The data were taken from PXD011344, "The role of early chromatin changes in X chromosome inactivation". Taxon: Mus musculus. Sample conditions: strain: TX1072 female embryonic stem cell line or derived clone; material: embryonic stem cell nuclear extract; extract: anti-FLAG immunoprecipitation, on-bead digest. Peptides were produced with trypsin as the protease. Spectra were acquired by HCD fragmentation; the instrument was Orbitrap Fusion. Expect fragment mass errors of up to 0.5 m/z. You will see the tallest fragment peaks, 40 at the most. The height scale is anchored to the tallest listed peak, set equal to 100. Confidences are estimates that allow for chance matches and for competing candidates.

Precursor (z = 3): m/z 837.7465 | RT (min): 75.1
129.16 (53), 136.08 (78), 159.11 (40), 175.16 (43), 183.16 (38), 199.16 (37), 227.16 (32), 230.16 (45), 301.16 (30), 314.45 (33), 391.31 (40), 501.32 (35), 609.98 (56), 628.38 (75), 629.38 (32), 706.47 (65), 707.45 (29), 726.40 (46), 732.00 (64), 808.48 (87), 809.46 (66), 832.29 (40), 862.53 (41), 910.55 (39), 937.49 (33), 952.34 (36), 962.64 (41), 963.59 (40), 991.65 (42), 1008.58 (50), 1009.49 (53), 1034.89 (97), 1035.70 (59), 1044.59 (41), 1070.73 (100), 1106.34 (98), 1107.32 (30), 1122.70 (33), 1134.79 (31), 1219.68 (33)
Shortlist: unassigned
Measured neutral mass: 2510.218 Da